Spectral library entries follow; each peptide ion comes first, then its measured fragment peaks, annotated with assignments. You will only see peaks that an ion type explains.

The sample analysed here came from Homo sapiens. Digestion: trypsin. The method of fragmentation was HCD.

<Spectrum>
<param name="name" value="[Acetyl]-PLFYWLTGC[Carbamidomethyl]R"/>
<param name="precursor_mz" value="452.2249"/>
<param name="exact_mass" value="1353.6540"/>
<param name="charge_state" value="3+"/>
<m_z>112.076 120.081 133.043 136.076 158.093 159.092 175.119 218.059 225.160 235.145 253.155 318.123 319.106 375.147 382.211 392.172 400.223 476.195 493.218 588.292 606.304 774.372</m_z>
<height>54 56 8 34 5 52 52 5 34 21 94 8 6 6 6 50 69 10 100 20 10 7</height>
<annotation>"a1" "immonium F" "immonium C(cam)" "immonium Y" "y1-NH3" "immonium W" "y1" "internal GC[Carbamidomethyl]" "a2" "b2-H2O" "b2" "y2-NH3" "internal TGC[Carbamidomethyl]" "y3-NH3" "b3-H2O" "y3" "b3" "y4-NH3" "y4" "y5-H2O" "y5" "y6-H2O"</annotation>
</Spectrum>
Est. probability: 99%

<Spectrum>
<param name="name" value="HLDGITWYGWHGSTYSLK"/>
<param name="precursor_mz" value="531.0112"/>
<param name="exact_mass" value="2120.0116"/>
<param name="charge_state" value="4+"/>
<m_z>110.072 129.102 130.086 136.076 147.113 159.092 201.124 223.156 251.151 260.141 270.123 288.135 322.155 347.228 348.166 350.149 381.167 423.199 508.290 536.285 568.279 619.321 637.332 649.812 698.368 755.392 823.412 892.453</m_z>
<height>38 20 7 57 24 100 5 8 20 23 5 32 7 7 18 5 9 43 28 94 18 43 42 37 6 54 23 24</height>
<annotation>"immonium H" "y1-H2O" "y1-NH3" "immonium Y" "y1" "immonium W" "internal SL" "a2" "b2" "internal TW-CO" "internal TW-H2O" "internal TW" "internal WY-CO" "y3" "b3-H2O" "internal WY" "internal GWH" "b4" "a5" "b5" "y10^2" "b6-H2O" "b6" "y11^2" "y6" "y7" "b7" "y8"</annotation>
</Spectrum>
Est. probability: 99%